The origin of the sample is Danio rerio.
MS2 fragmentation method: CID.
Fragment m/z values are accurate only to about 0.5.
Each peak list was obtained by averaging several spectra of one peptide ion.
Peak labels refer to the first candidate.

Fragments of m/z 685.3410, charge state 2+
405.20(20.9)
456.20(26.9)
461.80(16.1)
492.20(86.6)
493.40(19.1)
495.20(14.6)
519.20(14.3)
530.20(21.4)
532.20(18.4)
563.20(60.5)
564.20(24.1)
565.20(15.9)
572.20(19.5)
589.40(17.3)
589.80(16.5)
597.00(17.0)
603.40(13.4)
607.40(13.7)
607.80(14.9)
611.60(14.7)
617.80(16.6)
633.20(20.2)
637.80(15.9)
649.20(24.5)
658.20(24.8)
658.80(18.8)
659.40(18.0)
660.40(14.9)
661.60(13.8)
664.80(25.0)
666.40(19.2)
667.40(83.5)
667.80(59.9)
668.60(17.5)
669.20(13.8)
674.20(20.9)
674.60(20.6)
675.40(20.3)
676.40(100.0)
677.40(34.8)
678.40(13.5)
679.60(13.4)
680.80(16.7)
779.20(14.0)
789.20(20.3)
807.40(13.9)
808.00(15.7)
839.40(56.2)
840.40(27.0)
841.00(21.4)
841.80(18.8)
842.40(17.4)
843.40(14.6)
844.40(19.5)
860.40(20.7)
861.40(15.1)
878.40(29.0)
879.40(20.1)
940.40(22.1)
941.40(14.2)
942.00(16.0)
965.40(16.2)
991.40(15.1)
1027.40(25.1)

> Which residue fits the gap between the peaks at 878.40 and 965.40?
The two peaks differ by 87.00; this matches serine (S), residue mass 87.03.

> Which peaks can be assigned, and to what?
405.20 (y3 +TER); 492.20 (y4 +S); 563.20 (y5 +A); 839.40 (y7 +YL); 940.40 (y8 +T); 1027.40 (y9 +S); 607.40 (y10++ +W); 807.40 (b7); 878.40 (b8 +A); 965.40 (b9 +S); 860.40 (b8-H2O); 493.40 (y4 13C); 564.20 (y5 13C); 840.40 (y7 13C); 879.40 (b8 13C); 941.40 (y8 13C)

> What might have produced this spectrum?
VGWSTYLASTER (prob. 99%)